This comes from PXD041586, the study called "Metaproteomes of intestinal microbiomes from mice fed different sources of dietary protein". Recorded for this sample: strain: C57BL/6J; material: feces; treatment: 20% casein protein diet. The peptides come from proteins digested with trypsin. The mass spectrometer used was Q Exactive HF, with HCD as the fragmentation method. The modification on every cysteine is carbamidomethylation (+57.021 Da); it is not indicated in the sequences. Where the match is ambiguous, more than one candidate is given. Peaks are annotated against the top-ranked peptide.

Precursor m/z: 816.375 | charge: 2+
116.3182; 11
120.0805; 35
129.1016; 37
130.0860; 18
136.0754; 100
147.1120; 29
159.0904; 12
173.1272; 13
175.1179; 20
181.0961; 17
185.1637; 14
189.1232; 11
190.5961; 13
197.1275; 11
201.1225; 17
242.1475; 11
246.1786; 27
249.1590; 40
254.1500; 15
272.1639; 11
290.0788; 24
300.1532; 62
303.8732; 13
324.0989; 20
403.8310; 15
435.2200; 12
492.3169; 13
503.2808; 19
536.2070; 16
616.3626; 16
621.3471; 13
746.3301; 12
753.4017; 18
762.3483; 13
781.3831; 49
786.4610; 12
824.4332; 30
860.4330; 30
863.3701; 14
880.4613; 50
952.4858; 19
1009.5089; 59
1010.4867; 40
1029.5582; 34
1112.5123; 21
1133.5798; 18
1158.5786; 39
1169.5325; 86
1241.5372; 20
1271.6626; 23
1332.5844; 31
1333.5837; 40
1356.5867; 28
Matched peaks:
147.1120 → y1+
246.1786 → y2+
492.3169 → y4+
621.3471 → y5+
781.3831 → y6+
880.4613 → y7+
1009.5089 → y8+
1169.5325 → y9+
1332.5844 → y10+
300.1532 → b3+
129.1016 → y1-H2O+
130.0860 → y1-NH3+
272.1639 → a3+
290.0788 → internal CE
324.0989 → internal YC
120.0805 → imm. F
136.0754 → imm. Y
1333.5837 → y10+ 13C
Plausible peptides:
* ADIYCEVCEFVVK, 0.99
Chemical formula: C72H110N16O23S2
Calculated monoisotopic mass: 1630.7371 Da
Explained intensity: 51%
Cleavages seen: 9 of 12
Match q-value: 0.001
From protein: Prosaposin (PSAP, P26779)
Protein positions: 312-324
Measured neutral mass: 1630.735 Da
Stretches of unproven order: A1-I3, F10-V11